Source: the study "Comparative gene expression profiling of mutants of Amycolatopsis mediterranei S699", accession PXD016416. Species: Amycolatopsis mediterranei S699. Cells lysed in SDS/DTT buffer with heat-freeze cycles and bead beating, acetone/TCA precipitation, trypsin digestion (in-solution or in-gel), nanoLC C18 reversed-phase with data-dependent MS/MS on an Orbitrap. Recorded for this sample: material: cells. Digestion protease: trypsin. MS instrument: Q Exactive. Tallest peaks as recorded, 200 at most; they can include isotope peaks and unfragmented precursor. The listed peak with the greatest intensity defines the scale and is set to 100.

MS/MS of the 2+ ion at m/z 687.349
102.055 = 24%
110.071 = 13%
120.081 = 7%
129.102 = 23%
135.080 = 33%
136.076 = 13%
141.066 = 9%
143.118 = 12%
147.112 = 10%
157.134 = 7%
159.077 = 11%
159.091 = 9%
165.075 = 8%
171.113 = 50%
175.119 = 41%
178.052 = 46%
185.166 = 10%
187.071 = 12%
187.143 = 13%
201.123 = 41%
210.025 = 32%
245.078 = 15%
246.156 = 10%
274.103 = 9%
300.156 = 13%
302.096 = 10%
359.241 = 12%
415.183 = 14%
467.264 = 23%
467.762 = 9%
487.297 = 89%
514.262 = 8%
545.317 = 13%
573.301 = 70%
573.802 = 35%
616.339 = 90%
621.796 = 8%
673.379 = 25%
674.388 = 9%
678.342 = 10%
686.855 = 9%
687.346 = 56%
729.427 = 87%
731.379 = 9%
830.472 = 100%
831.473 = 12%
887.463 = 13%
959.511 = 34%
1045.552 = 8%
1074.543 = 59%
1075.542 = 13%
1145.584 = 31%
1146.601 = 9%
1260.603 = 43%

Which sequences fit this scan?
LGEDETLEGALAR - 0.99

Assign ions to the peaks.
y1 175.119; y2 246.156; y3 359.241; y5 487.297; y6 616.339; y7 729.427; y8 830.472; y9 959.511; y10 1074.543; y12 1260.603; b2 171.113; b3 300.156; b4 415.183; y12-H2O++ 621.796; a2 143.118; precursor-H2O++ 678.342; precursor++ 687.346; int. GE-CO 159.077; int. GE 187.071; int. ED 245.078; int. GED 302.096; imm. E 102.055; y8 isotope 831.473; y10 isotope 1075.542